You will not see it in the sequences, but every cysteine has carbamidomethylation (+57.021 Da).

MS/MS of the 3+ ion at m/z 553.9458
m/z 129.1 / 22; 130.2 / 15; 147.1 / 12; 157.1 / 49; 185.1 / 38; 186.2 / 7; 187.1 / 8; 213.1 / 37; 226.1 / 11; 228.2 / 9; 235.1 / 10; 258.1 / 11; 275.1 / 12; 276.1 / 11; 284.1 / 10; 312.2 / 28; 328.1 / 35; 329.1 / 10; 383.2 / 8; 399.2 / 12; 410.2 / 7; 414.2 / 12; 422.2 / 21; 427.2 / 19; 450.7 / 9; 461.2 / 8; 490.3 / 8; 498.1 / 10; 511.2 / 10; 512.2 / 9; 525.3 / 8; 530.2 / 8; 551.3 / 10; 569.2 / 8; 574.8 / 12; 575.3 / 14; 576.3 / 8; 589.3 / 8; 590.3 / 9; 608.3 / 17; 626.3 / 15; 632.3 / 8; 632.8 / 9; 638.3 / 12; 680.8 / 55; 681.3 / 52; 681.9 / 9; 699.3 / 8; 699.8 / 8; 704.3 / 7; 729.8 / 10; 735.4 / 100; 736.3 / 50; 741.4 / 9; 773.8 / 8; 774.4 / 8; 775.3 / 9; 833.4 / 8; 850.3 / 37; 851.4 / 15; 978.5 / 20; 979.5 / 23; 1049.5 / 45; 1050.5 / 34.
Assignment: LADPDVAKDPSEFQK
P(correct): 99%
Mods: none
Formula: C73H114N18O26
Precursor mass error: +0.2 ppm
Bond coverage: 14 of 14
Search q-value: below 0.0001
Protein match: Peptide chain release factor 1 (prfA, Q110D7)
Position in protein: 24-38
Taxon: Trichodesmium erythraeum
Measured neutral mass: 1658.816 Da
What each peak is: {"y1": 147.1, "y2": 275.1, "y3": 422.2, "y4": 551.3, "y5": 638.3, "y6": 735.4, "y7": 850.3, "y8": 978.5, "y9": 1049.5, "y9 2+": 525.3, "y10 2+": 574.8, "y11 2+": 632.8, "y12 2+": 680.8, "y14 2+": 773.8, "b2": 185.1, "y1-H2O": 129.1, "y2-NH3": 258.1, "y7-NH3": 833.4, "a2": 157.1, "y6 13C": 736.3, "y7 13C": 851.4, "y9 13C": 1050.5}

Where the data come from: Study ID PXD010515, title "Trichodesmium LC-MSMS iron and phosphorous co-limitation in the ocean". The sample originates from Trichodesmium erythraeum IMS101. The enzyme used for digestion was trypsin. These spectra were measured on Orbitrap Fusion. Fragment tolerance: 0.5 m/z.